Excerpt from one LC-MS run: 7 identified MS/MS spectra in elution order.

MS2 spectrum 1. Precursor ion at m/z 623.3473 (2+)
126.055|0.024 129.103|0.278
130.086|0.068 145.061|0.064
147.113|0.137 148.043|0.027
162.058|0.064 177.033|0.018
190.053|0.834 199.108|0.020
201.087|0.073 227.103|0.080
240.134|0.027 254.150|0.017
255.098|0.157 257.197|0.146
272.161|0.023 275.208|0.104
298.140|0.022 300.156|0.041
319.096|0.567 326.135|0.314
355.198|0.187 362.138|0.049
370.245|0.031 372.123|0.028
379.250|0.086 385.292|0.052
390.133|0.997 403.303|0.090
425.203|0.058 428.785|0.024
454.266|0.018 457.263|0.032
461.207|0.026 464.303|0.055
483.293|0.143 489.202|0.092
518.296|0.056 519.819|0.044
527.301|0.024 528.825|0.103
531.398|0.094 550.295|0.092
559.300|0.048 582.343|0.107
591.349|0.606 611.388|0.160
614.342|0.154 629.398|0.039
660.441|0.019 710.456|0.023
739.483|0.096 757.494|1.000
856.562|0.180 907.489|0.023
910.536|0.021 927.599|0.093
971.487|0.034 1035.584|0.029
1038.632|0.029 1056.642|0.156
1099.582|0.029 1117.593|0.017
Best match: [Acetyl]-M[Oxidation]EAVPEKKKK (almost certain)
Monoisotopic mass: 1244.6799 Da | From protein: Large ribosomal subunit protein uL30 (Rpl7, P14148) | Protein positions: 1-10 | Protein's organism: Mus musculus
Peak identities:
mz,ion
147.113,y(1)
275.208,y(2)
403.303,y(3)
531.398,y(4)
660.441,y(5)
757.494,y(6)
379.250,y(6)++
856.562,y(7)
428.785,y(7)++
927.599,y(8)
464.303,y(8)++
1056.642,y(9)
528.825,y(9)++
190.053,b(1)
319.096,b(2)
390.133,b(3)
489.202,b(4)
971.487,b(8)
1099.582,b(9)
550.295,b(9)++
129.103,y(1)-H2O
130.086,y(1)-NH3
257.197,y(2)-H2O
385.292,y(3)-H2O
739.483,y(6)-H2O
370.245,y(6)-H2O++
1038.632,y(9)-H2O
519.819,y(9)-H2O++
255.098,b(2)-CH4SO
326.135,b(3)-CH4SO
372.123,b(3)-H2O
425.203,b(4)-CH4SO
907.489,b(8)-CH4SO
1035.584,b(9)-CH4SO
162.058,a(1)
362.138,a(3)
461.207,a(4)
591.349,parent-CH4SO++
614.342,parent-H2O++
199.108,int(PE-CO)
201.087,int(EA)
227.103,int(PE)
300.156,int(EAV)
355.198,int(PEK)
454.266,int(VPEK)
483.293,int(PEKK)
611.388,int(PEKKK)

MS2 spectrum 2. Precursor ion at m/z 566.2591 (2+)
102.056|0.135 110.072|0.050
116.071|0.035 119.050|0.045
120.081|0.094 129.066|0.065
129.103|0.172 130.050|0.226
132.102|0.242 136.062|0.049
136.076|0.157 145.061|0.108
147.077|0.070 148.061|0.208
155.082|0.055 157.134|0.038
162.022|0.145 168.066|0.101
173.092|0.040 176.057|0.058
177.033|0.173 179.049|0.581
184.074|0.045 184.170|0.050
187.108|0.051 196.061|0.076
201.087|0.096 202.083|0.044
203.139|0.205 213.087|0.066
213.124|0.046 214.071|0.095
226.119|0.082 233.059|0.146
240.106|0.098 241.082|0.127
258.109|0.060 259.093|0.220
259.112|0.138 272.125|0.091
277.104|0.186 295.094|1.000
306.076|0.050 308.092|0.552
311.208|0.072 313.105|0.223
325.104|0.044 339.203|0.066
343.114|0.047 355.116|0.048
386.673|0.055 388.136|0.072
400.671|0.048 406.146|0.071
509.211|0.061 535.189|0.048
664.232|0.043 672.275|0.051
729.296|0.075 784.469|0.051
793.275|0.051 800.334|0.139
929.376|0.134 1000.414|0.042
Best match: GGHGAEYGAEAL (almost certain)
Monoisotopic mass: 1130.4993 Da
Peak identities:
mz,ion
132.102,y(1)
203.139,y(2)
509.211,b(6)
672.275,b(7)
729.296,b(8)
800.334,b(9)
400.671,b(9)++
929.376,b(10)
1000.414,b(11)
102.056,immonium E
110.072,immonium H
136.076,immonium Y

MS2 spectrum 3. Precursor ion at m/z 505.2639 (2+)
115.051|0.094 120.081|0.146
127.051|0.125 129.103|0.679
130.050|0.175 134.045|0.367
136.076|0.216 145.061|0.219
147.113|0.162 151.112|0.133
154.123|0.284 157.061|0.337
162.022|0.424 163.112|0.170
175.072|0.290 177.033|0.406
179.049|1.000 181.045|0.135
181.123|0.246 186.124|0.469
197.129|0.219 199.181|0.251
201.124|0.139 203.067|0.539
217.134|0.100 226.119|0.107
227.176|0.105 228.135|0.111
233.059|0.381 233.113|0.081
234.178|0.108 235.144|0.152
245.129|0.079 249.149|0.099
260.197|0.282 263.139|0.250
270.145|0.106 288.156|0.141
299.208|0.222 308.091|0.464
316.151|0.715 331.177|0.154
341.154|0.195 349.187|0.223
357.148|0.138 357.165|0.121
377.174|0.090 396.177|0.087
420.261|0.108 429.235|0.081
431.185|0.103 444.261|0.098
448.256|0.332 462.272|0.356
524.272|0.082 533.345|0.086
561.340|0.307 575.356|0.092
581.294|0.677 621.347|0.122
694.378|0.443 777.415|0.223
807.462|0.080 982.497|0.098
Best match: SDILGKYVD (almost certain)
Monoisotopic mass: 1008.5128 Da | From protein: 10 kDa heat shock protein, mitochondrial (Hspe1, Q64433) | Protein positions: 94-102 | Protein's organism: Mus musculus
Peak identities:
mz,ion
134.045,y(1)
233.113,y(2)
396.177,y(3)
524.272,y(4)
581.294,y(5)
694.378,y(6)
807.462,y(7)
203.067,b(2)
316.151,b(3)
429.235,b(4)
777.415,b(7)
175.072,a(2)
288.156,a(3)
299.208,int(LGK)
349.187,int(GKY)
448.256,int(GKYV)
462.272,int(LGKY)
136.076,immonium Y

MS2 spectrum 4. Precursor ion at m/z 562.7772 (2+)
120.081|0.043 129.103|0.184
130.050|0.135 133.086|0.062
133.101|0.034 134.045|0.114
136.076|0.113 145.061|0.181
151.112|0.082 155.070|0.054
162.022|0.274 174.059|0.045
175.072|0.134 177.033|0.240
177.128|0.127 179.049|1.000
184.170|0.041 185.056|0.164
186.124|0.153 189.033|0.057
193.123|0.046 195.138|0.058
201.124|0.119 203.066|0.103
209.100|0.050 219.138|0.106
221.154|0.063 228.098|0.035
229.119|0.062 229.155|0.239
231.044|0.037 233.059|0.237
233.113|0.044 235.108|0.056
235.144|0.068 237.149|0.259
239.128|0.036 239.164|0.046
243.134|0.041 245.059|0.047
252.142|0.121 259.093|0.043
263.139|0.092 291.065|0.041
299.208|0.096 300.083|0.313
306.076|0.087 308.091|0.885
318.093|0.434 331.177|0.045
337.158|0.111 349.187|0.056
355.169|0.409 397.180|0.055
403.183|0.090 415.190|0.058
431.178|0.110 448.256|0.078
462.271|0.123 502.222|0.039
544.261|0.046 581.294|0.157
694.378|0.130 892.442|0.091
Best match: DSDILGKYVD (almost certain)
Monoisotopic mass: 1123.5397 Da | From protein: 10 kDa heat shock protein, mitochondrial (Hspe1, Q64433) | Protein positions: 93-102 | Protein's organism: Mus musculus
Peak identities:
mz,ion
134.045,y(1)
233.113,y(2)
581.294,y(5)
694.378,y(6)
203.066,b(2)
318.093,b(3)
431.178,b(4)
544.261,b(5)
892.442,b(8)
185.056,b(2)-H2O
300.083,b(3)-H2O
175.072,a(2)
403.183,a(4)
299.208,int(LGK)
349.187,int(GKY)
448.256,int(GKYV)
462.271,int(LGKY)
136.076,immonium Y

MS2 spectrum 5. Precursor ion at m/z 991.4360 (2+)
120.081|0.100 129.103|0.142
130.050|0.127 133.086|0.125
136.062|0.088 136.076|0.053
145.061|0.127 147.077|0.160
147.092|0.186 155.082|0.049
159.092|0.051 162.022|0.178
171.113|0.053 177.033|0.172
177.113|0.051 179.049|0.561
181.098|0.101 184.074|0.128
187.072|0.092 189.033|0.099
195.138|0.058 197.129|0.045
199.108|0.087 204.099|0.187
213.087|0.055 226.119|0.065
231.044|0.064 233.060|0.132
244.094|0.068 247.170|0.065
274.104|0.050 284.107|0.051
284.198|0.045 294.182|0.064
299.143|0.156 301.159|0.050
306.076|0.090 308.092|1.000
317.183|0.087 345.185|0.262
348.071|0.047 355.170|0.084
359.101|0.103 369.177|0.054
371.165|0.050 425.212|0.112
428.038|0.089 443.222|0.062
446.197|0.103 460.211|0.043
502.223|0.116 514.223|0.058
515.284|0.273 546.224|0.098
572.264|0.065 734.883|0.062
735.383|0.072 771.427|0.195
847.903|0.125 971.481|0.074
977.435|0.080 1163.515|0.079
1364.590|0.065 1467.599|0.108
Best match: ETFDAREQWSNCPTIGQ (highly likely)
Monoisotopic mass: 1980.8636 Da | From protein: Cathepsin B (Ctsb, P10605) | Protein positions: 82-98 | Protein's organism: Mus musculus
Peak identities:
mz,ion
147.077,y(1)
204.099,y(2)
317.183,y(3)
515.284,y(5)
977.435,b(8)
1163.515,b(9)
1364.590,b(11)
1467.599,b(12)
130.050,y(1)-NH3
187.072,y(2)-NH3
213.087,b(2)-H2O
546.224,b(5)-H2O
120.081,immonium F
159.092,immonium W

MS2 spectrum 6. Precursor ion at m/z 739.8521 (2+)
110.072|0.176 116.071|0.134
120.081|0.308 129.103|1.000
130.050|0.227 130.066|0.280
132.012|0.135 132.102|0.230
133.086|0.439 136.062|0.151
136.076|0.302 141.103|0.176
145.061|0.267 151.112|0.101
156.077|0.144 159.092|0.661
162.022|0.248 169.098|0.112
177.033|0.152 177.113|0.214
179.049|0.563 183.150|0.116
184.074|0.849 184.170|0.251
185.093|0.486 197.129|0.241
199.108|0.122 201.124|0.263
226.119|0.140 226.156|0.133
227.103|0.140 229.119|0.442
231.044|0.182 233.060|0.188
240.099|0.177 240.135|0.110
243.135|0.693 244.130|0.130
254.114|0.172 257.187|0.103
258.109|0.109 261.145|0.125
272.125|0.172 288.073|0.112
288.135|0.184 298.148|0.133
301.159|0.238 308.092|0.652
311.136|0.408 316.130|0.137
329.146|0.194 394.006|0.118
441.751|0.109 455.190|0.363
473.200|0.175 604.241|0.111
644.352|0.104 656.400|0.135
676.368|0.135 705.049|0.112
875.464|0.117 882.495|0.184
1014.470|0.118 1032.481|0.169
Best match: [Acetyl]-AASGSGMAQKTWEL (almost certain)
Monoisotopic mass: 1477.6871 Da | From protein: COP9 signalosome complex subunit 5 (Cops5, O35864) | Protein positions: 2-15 | Protein's organism: Mus musculus
Peak identities:
mz,ion
132.102,y(1)
261.145,y(2)
676.368,y(5)
875.464,y(7)
185.093,b(2)
272.125,b(3)
329.146,b(4)
473.200,b(6)
604.241,b(7)
1032.481,b(11)
243.135,y(2)-H2O
254.114,b(3)-H2O
311.136,b(4)-H2O
455.190,b(6)-H2O
1014.470,b(11)-H2O
244.130,a(3)
159.092,immonium W

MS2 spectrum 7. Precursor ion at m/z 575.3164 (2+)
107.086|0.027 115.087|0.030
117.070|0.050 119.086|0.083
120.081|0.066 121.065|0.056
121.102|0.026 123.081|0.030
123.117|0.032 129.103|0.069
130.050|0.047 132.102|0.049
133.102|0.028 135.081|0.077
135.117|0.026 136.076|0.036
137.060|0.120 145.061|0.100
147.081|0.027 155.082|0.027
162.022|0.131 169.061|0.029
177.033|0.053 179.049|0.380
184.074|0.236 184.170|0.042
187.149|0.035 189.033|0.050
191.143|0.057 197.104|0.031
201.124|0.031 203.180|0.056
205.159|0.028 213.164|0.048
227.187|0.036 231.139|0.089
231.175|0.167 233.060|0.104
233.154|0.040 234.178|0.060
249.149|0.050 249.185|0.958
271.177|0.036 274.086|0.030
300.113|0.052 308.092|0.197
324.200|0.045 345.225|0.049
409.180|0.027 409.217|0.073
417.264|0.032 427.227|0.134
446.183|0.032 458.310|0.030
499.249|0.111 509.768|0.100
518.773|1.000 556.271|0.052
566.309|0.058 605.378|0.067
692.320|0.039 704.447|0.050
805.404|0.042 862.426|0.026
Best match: [Acetyl]-SGCRVFIGRL (highly likely)
Monoisotopic mass: 1148.6124 Da | From protein: Serine/arginine-rich splicing factor 5 (Srsf5, O35326) | Protein positions: 2-11 | Protein's organism: Mus musculus
Peak identities:
mz,ion
132.102,y(1)
345.225,y(3)
458.310,y(4)
605.378,y(5)
704.447,y(6)
130.050,b(1)
446.183,b(4)
692.320,b(6)
805.404,b(7)
862.426,b(8)
509.768,b(9)++
271.177,y(2)-NH3
169.061,b(2)-H2O
566.309,parent-H2O++
120.081,immonium F

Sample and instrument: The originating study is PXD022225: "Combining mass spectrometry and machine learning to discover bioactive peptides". This one is from Mus musculus. Heat-stabilized tissue extracted with 0.5% acetic acid or 6 M urea, 10 kDa MWCO filtration, C8 StageTips, no reduction/alkylation; nano-LC C18 160 min gradient on Q Exactive/QE HF, top6 HCD DDA. The samples were not digested with a protease. The fragmentation method was HCD.